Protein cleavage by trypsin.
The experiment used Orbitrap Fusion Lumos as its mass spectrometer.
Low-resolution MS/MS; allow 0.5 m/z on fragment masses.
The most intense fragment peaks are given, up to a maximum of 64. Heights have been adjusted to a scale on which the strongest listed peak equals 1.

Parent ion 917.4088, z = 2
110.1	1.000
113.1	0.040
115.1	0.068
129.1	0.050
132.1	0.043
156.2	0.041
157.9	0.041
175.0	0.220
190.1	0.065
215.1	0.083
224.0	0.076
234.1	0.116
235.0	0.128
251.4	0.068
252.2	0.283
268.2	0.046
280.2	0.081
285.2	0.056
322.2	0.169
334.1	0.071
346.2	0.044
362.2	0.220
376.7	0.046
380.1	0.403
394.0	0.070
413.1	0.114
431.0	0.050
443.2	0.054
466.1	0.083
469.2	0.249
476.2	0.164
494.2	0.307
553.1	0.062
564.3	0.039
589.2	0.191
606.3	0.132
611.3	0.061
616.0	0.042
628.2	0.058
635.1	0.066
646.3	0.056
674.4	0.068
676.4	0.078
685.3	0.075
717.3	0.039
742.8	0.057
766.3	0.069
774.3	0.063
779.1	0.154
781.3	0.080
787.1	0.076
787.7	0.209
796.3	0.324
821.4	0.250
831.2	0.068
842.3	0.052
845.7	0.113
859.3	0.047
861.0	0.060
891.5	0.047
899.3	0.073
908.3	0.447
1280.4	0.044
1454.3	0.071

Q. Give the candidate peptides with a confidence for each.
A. ELHNC[Carbamidomethyl]TGNSSQHFFR
Probability correct: 99%

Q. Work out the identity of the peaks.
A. imm. H = 110.1, y(1)-NH3 = 157.9, y(1) = 175.0, a(2) = 215.1, y(2) = 322.2, b(3)-H2O = 362.2, b(3) = 380.1, a(4) = 466.1, y(3) = 469.2, b(4)-H2O = 476.2, b(4) = 494.2, y(4)-NH3 = 589.2, y(4) = 606.3, y(5)-NH3 = 717.3, y(13)^2 = 796.3, y(6) = 821.4